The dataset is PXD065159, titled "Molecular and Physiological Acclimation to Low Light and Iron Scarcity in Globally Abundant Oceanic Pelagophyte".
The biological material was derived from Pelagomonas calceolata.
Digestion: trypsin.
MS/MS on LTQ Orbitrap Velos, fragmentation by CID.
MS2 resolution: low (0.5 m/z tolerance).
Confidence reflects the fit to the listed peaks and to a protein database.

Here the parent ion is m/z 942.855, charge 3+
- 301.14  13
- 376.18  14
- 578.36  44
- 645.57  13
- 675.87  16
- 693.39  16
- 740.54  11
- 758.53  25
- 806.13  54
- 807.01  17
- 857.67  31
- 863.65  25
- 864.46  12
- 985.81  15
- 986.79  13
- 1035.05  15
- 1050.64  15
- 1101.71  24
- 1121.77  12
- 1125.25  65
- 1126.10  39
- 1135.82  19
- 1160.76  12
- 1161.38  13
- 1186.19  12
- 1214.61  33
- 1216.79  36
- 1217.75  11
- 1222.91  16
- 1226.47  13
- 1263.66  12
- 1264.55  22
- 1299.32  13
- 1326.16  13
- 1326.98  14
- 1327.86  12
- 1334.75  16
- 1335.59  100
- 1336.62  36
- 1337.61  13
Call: [TMT6plex]-AVGTSLVEDDFIQTAK[TMT6plex]DAMK[TMT6plex]
Confidence: 99%
PTMs: a TMT 6/10/11-plex tag on the N-terminus, a TMT 6/10/11-plex tag on K16 and a TMT 6/10/11-plex tag on K20 | Elemental formula: C116[13C]12H211N26[15N]3O39S | Intensity explained: 58% | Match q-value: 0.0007 | Taxon: Pelagomonas calceolata
Marked peaks:
- 301.14  13 b1
- 376.18  14 y1
- 578.36  44 y3
- 645.57  13 b5
- 675.87  16 ?
- 693.39  16 y4
- 740.54  11 b6-H2O
- 758.53  25 b6
- 806.13  54 y10++
- 807.01  17 ?
- 857.67  31 b7
- 863.65  25 y11++
- 864.46  12 ?
- 985.81  15 y13++
- 986.79  13 ?
- 1035.05  15 y14++
- 1050.64  15 y5
- 1101.71  24 b9
- 1121.77  12 y6
- 1125.25  65 b17++
- 1126.10  39 ?
- 1135.82  19 ?
- 1160.76  12 b18++
- 1161.38  13 ?
- 1186.19  12 ?
- 1214.61  33 y18++
- 1216.79  36 b10
- 1217.75  11 b10 isotope
- 1222.91  16 y7
- 1226.47  13 b19++
- 1263.66  12 y19++
- 1264.55  22 ?
- 1299.32  13 ?
- 1326.16  13 ?
- 1326.98  14 ?
- 1327.86  12 ?
- 1334.75  16 ?
- 1335.59  100 ?
- 1336.62  36 ?
- 1337.61  13 ?